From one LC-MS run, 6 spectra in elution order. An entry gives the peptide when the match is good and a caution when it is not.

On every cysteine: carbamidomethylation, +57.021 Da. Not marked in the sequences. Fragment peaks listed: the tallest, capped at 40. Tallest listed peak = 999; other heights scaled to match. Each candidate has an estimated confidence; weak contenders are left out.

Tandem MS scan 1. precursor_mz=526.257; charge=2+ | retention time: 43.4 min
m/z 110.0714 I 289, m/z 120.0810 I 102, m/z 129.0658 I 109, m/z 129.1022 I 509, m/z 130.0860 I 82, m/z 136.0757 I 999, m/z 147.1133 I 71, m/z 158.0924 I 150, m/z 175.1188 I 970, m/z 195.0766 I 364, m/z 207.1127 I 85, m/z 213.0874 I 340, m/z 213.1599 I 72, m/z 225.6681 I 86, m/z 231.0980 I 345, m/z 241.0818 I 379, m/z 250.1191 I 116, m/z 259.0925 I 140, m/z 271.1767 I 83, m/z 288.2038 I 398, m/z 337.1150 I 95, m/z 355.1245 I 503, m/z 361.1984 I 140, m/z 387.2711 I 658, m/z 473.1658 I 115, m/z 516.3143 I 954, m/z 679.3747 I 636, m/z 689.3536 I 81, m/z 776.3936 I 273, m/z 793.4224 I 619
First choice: EENYEVLR, probability 0.99
Explained intensity: 74% | Neutral mass: 1050.499 Da
Peaks accounted for:
m/z 136.0757: Y immonium
m/z 175.1188: y1
m/z 516.3143: y4
m/z 387.2711: y3
m/z 679.3747: y5
m/z 793.4224: y6
m/z 355.1245: b3-H2O
m/z 288.2038: y2
m/z 241.0818: b2-H2O
m/z 231.0980: a2
m/z 776.3936: y6-NH3
m/z 158.0924: y1-NH3
m/z 259.0925: b2
m/z 271.1767: y2-NH3
m/z 213.1599: int. VL

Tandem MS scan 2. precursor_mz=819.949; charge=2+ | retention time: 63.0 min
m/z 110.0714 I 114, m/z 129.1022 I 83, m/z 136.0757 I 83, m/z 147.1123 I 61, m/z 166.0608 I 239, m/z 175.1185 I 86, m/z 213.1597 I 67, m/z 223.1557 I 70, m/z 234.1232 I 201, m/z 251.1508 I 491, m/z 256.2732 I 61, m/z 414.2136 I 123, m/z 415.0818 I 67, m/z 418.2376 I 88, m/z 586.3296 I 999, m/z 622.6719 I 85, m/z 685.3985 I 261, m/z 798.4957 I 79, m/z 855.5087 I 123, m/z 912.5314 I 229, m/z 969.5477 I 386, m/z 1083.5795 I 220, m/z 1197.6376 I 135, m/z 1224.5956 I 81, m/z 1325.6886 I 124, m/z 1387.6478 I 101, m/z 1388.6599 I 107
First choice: LSLGANNGGGLVPASGVR, probability 0.99
Explained intensity: 59% | Neutral mass: 1637.883 Da
Peaks accounted for:
m/z 586.3296: y6
m/z 969.5477: y11
m/z 685.3985: y7
m/z 912.5314: y10
m/z 1083.5795: y12
m/z 1197.6376: y13
m/z 1325.6886: y15
m/z 855.5087: y9
m/z 418.2376: y4
m/z 175.1185: y1
m/z 798.4957: y8
m/z 213.1597: int. LV

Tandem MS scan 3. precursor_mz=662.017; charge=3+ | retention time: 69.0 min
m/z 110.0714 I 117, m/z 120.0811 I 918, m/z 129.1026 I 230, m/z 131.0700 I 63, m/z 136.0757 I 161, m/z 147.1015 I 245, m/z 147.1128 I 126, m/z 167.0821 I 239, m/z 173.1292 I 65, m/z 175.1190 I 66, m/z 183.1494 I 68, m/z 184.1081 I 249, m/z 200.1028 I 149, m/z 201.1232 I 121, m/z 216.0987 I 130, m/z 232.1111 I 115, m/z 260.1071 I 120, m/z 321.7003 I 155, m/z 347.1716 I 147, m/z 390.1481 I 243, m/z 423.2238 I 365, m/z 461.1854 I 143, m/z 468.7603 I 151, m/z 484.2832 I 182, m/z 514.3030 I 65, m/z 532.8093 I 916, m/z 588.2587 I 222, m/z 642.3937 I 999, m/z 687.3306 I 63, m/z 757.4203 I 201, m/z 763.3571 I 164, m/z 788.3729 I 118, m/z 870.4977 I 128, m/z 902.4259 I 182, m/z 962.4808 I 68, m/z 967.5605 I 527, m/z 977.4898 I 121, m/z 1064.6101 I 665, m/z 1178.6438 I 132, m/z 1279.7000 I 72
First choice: QMFAQVTNPPIDPIREK, probability 0.99
Explained intensity: 81% | Neutral mass: 1983.029 Da
Peaks accounted for:
m/z 642.3937: y5
m/z 120.0811: F immonium
m/z 532.8093: y9++
m/z 1064.6101: y9
m/z 967.5605: y8
m/z 423.2238: int. PPID
m/z 390.1481: b3-NH3
m/z 129.1026: y1-H2O
m/z 588.2587: b5-H2O
m/z 757.4203: y6
m/z 484.2832: y8++
m/z 902.4259: b8-H2O
m/z 321.7003: y5++
m/z 200.1028: int. AQ
m/z 347.1716: int. FAQ
m/z 461.1854: b4-NH3
m/z 1178.6438: y10
m/z 216.0987: int. TN
m/z 870.4977: y7
m/z 147.1128: y1
m/z 201.1232: int. VT
m/z 260.1071: b2
m/z 788.3729: b7-H2O
m/z 232.1111: a2
m/z 1279.7000: y11
m/z 173.1292: int. VT-CO
m/z 687.3306: b6-H2O

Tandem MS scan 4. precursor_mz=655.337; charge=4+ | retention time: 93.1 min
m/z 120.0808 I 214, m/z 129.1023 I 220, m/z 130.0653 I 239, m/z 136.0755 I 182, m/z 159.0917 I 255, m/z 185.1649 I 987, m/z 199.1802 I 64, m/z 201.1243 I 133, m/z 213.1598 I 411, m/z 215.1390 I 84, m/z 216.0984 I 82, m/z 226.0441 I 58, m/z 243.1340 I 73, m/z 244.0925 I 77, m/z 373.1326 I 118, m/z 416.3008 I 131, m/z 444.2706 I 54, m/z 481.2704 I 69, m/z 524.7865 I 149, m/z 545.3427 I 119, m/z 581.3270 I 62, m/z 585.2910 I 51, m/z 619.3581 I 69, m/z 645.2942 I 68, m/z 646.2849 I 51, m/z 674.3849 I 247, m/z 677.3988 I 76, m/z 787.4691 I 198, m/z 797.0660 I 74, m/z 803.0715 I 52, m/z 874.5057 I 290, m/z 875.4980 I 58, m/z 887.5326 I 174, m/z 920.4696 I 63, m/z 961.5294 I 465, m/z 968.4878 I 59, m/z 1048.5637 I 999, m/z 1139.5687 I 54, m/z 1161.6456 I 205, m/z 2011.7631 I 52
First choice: VLEDQVEKDWSQISSSLEEIRK, probability 0.90
Explained intensity: 75% | Neutral mass: 2617.319 Da
Peaks accounted for:
m/z 1048.5637: y9
m/z 185.1649: a2
m/z 961.5294: y8
m/z 213.1598: b2
m/z 874.5057: y7
m/z 159.0917: W immonium
m/z 674.3849: y5
m/z 129.1023: y1-H2O
m/z 1161.6456: y10
m/z 787.4691: y6
m/z 524.7865: y9++
m/z 201.1243: int. IS
m/z 416.3008: y3
m/z 545.3427: y4
m/z 215.1390: int. LE-CO
m/z 216.0984: int. SQ
m/z 244.0925: int. DQ
m/z 243.1340: int. LE
m/z 481.2704: y8++
m/z 581.3270: y10++
m/z 585.2910: b5

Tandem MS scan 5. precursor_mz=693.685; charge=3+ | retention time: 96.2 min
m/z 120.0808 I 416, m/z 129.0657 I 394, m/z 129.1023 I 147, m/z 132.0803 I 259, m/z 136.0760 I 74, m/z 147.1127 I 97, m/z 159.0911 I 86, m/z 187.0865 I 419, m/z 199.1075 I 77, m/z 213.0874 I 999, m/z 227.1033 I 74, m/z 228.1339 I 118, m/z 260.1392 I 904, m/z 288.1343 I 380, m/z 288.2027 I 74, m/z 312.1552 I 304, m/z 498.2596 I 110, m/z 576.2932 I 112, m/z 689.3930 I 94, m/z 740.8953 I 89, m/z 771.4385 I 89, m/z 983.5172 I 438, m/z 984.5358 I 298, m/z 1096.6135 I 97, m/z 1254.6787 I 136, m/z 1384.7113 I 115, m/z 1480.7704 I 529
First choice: TWPDVPESAIFFIEDGKK, probability 0.90
Explained intensity: 73% | Neutral mass: 2078.033 Da
Peaks accounted for:
m/z 213.0874: int. PD
m/z 260.1392: a2
m/z 1480.7704: y13
m/z 983.5172: y8
m/z 120.0808: F immonium
m/z 288.1343: b2
m/z 312.1552: int. PDV
m/z 129.1023: y1-H2O
m/z 1254.6787: y11
m/z 576.2932: y5
m/z 498.2596: int. PESAI
m/z 1096.6135: y9
m/z 147.1127: y1
m/z 689.3930: y6
m/z 740.8953: y13++
m/z 159.0911: W immonium
m/z 199.1075: int. PE-CO
m/z 227.1033: int. PE

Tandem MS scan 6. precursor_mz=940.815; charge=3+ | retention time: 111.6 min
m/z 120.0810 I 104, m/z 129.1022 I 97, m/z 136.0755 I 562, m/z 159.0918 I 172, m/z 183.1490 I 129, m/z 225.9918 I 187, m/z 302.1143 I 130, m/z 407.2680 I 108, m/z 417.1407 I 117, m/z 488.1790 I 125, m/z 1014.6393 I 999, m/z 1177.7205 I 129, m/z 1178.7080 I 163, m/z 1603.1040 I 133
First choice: ADWDLQVNQPAAGNYYPINLGLFLK, probability 0.60; alternatively anything else, probability 0.40
Neutral mass: 2819.423 Da
Peaks accounted for:
m/z 1014.6393: y9
m/z 136.0755: Y immonium
m/z 159.0918: W immonium
m/z 302.1143: int. DW
m/z 1177.7205: y10
m/z 488.1790: b4
m/z 417.1407: int. DWD
m/z 407.2680: y3
m/z 120.0810: F immonium
m/z 129.1022: y1-H2O

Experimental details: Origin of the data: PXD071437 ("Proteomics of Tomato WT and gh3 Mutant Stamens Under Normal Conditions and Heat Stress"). Species: Solanum lycopersicum. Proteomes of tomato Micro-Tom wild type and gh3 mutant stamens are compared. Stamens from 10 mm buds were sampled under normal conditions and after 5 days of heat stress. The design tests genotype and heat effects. Stamens ground, lysed in SDT buffer, FASP tryptic digestion, nano-UPLC coupled to Q Exactive Plus orbitrap mass spectrometer. Conditions of this sample: strain: Micro-Tom; material: stamens from 10 mm floral buds. Protease: trypsin.